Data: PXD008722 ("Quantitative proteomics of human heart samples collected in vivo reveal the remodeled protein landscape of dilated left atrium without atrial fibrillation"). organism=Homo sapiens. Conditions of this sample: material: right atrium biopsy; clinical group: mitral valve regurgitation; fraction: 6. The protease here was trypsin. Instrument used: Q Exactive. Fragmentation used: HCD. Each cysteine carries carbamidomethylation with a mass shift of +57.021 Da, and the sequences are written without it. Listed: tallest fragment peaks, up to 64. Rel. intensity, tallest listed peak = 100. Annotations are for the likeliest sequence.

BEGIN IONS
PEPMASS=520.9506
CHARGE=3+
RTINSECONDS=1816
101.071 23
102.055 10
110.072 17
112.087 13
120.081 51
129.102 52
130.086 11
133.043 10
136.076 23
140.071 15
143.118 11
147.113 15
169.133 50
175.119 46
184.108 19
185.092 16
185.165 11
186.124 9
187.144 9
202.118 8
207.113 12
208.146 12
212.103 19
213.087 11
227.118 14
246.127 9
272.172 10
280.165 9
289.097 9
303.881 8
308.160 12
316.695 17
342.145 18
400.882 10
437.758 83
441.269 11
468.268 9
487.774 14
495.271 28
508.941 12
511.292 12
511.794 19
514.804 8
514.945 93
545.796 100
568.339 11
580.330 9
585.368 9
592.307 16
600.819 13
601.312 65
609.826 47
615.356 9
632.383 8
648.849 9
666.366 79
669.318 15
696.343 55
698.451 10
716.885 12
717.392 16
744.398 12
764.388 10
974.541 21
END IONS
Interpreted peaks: y1 = 175.12, y5 = 632.38, y5^2+ = 316.70, y7^2+ = 437.76, y8^2+ = 495.27, y9^2+ = 545.80, y10^2+ = 609.83, y11^2+ = 666.37, y12^2+ = 716.89, y5-17 = 615.36, y6-17 = 744.40, y10-18^2+ = 600.82, y10-17^2+ = 601.31, b2-18 = 212.10, b2-17 = 213.09, b6-18 = 669.32, a1 = 101.07, a2 = 202.12, p-18^3+ = 514.95, immonium E = 102.06, immonium R-17 = 112.09, y12^2+ M+1 = 717.39
Candidate: QTLQTDLETSIRR [99%]
Modified residues: none
Chemical formula: C64H113N21O24
Precursor mass error: +2.1 ppm
Share of listed intensity explained: 52%
Organism: Homo sapiens
Measured neutral mass: 1559.830 Da
Order not fixed by the main ion series: L7-E8, T9-R12